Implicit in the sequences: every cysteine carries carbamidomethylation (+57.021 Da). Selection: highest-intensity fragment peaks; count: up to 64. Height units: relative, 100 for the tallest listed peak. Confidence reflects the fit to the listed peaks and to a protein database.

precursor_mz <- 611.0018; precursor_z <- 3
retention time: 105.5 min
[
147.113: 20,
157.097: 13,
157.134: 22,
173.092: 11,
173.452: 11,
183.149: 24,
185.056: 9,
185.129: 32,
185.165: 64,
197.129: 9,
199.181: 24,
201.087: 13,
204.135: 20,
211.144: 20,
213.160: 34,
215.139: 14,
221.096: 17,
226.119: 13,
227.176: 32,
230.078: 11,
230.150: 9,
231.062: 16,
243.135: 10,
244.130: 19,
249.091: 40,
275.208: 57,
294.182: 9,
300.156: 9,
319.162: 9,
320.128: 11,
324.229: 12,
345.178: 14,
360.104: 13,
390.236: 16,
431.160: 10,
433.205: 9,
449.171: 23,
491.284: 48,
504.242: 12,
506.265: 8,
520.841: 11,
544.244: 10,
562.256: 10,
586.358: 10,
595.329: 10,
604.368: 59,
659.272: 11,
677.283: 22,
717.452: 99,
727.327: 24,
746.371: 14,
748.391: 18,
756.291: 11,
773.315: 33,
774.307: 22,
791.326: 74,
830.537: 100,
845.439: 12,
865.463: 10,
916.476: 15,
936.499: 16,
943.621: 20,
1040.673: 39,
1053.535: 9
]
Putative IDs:
* M[Oxidation]TAELDNPLILLTDKK (prob. 99%)
PTMs: oxidation on M1
Calculated monoisotopic mass: 1829.9809 Da
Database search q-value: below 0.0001
From protein: Chaperonin GroEL (groEL, Q8R5X7)
Residues: 209-224
Protein's organism: Fusobacterium nucleatum
Measured neutral mass: 1829.984 Da
Residues whose order the peaks leave open: M1-T2
Fragment ions:
[
147.113: 20 "y1",
157.097: 13 "?",
157.134: 22 "?",
173.092: 11 "internal TA",
173.452: 11 "?",
183.149: 24 "internal PL-CO",
185.056: 9 "?",
185.129: 32 "?",
185.165: 64 "?",
197.129: 9 "internal LT-H2O",
199.181: 24 "internal LI-CO",
201.087: 13 "internal AE",
204.135: 20 "?",
211.144: 20 "internal PL",
213.160: 34 "?",
215.139: 14 "internal LT",
221.096: 17 "a2",
226.119: 13 "?",
227.176: 32 "internal LI",
230.078: 11 "internal DN",
230.150: 9 "?",
231.062: 16 "?",
243.135: 10 "internal EL",
244.130: 19 "internal DK",
249.091: 40 "b2",
275.208: 57 "y2",
294.182: 9 "?",
300.156: 9 "?",
319.162: 9 "?",
320.128: 11 "b3",
324.229: 12 "internal PLI",
345.178: 14 "internal TDK",
360.104: 13 "?",
390.236: 16 "y3",
431.160: 10 "b4-H2O",
433.205: 9 "?",
449.171: 23 "b4",
491.284: 48 "y4",
504.242: 12 "?",
506.265: 8 "?",
520.841: 11 "y9++",
544.244: 10 "b5-H2O",
562.256: 10 "b5",
586.358: 10 "y5-H2O",
595.329: 10 "?",
604.368: 59 "y5",
659.272: 11 "b6-H2O",
677.283: 22 "b6",
717.452: 99 "y6",
727.327: 24 "b7-CH4SO",
746.371: 14 "?",
748.391: 18 "?",
756.291: 11 "?",
773.315: 33 "b7-H2O",
774.307: 22 "?",
791.326: 74 "b7",
830.537: 100 "y7",
845.439: 12 "?",
865.463: 10 "?",
916.476: 15 "?",
936.499: 16 "?",
943.621: 20 "y8",
1040.673: 39 "y9",
1053.535: 9 "?"
]
Probably co-isolated: IVIADATKPM[Oxidation]DVLHAVLEANDGK [z=4] - y2 204.135, b2 213.160, y3 319.162, y4 433.205, y5 504.242, y7 746.371, y8 845.439, y9 916.476, y10 1053.535

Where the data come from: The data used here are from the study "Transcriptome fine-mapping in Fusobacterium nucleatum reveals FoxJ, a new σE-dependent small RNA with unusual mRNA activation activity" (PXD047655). The biological material was derived from Fusobacterium nucleatum subsp. nucleatum ATCC 23726. Conditions of this sample: strain: ATCC 23726; material: cells; genome: NZ_CP028109.1. The peptides result from digestion with trypsin. Mass spectrometer: Orbitrap Fusion. Fragmentation method: HCD.